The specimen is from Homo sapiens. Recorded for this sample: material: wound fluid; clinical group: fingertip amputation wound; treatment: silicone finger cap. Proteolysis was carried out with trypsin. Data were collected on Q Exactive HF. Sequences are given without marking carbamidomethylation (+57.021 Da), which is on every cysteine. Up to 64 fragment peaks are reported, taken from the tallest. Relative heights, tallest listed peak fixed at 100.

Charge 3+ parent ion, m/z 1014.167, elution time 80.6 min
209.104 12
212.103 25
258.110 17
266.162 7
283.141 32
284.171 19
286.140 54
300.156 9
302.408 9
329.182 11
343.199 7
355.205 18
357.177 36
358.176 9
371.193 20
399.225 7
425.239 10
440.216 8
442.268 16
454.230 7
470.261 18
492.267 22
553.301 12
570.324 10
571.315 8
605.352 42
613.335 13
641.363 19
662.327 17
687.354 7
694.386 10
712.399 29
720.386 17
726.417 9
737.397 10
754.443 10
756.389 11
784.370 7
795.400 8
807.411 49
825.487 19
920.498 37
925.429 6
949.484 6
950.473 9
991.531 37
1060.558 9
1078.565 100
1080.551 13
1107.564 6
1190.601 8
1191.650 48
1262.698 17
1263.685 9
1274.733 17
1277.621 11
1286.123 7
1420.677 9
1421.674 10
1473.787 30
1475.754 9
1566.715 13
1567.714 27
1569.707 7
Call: unknown
Measured neutral mass: 3039.479 Da